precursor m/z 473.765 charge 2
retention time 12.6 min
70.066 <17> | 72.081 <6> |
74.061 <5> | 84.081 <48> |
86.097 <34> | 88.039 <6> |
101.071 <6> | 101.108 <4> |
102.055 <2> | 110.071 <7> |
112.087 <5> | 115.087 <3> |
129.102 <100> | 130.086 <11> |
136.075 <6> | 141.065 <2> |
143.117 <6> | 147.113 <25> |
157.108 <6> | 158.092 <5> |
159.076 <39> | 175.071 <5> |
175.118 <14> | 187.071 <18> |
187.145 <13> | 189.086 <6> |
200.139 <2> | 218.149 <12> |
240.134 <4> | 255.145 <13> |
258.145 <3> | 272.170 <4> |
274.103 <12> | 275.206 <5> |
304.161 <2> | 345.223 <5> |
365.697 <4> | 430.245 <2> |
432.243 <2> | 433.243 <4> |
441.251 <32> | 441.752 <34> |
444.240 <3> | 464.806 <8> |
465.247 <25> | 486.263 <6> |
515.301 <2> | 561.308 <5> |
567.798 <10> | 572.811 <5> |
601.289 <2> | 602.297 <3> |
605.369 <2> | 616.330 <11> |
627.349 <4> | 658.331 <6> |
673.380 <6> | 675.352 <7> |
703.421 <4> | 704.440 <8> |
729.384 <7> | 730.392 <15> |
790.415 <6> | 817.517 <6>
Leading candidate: RYIQNPR
Confidence: high, 99%
Not ruled out: n/a
Modified residues: none; Elemental formula: C41H67N15O11; Theoretical neutral mass: 945.5144 Da; Backbone bonds with an ion: 5 of 6; Protein: T-complex protein 1 subunit gamma (A0A7M6UMW5); Protein positions: 234-240; Protein's organism: Nasonia vitripennis; Neutral mass: 945.515 Da
Fragment annotation: 70.07 Imm-P; 86.10 Imm-L/I; 101.07 Imm-Q; 112.09 Imm-R-NH3; 136.08 Imm-Y; 157.11 y_1-H2O; 158.09 y_1-NH3; 175.12 y_1; 255.15 y_2-NH3; 272.17 y_2; 465.25 parent-NH3²⁺; 561.31 b_4; 627.35 y_5; 658.33 b_5-NH3; 675.35 b_5; 790.42 y_6

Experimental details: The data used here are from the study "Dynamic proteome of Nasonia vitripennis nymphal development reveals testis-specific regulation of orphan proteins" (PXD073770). The specimen is from Nasonia vitripennis. Cleaved with trypsin. MS/MS acquired on Q Exactive HF.